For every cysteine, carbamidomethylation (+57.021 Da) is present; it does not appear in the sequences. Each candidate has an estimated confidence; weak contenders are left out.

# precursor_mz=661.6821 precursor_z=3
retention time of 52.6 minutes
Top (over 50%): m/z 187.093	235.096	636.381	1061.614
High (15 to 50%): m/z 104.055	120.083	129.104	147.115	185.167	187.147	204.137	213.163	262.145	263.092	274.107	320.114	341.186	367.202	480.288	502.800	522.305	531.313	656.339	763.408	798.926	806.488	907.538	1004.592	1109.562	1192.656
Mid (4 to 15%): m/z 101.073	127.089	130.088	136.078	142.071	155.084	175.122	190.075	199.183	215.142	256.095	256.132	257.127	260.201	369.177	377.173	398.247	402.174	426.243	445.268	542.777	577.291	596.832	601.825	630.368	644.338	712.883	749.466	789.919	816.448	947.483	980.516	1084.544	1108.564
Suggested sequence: GDTIATIGGLHGVVDSIDDK
Probability correct: 0.99
Other contenders: -
Modifications: none
Chemical formula: C84H139N23O32
Calculated monoisotopic mass: 1981.9956 Da
Precursor error: +14.5 ppm
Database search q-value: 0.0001
Precursor neutral mass: 1982.024 Da
Order taken from the database: G1-T3, G8-L10, G12-V13, V14-D15, S16-I17
Ion assignments:
129.104 y(1)-H2O
130.088 y(1)-NH3
147.115 y(1)
256.095 b(3)-H2O
262.145 y(2)
274.107 b(3)
377.173 y(3)
542.777 y(10)++
577.291 y(5)
596.832 b(13)++
656.339 y(13)++
712.883 y(14)++
763.408 y(15)++
789.919 y(16)-H2O++
798.926 y(16)++
947.483 y(9)
1084.544 y(10)
1192.656 b(13)
Probably co-isolated: MMGPTGIGVLYGK, charge 2, m/z 662.36; its peaks: y(2) 204.137, b(2) 263.092, b(3) 320.114, y(3) 367.202, y(4) 480.288, y(6) 636.381, y(7) 749.466, y(8) 806.488, y(9) 907.538, y(10) 1004.592, y(11) 1061.614

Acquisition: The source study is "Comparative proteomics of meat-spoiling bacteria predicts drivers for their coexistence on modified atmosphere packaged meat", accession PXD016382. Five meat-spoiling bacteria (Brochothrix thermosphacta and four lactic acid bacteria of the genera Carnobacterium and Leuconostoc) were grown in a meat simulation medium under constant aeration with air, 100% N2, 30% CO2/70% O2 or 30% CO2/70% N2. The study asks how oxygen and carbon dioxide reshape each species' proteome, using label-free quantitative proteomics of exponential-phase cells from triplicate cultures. Sample details: material: bacterial cells; medium: meat simulation medium; time: exponential growth phase. Protein digestion was performed with trypsin. Fragmentation was carried out by HCD, with Q Exactive HF-X as the instrument.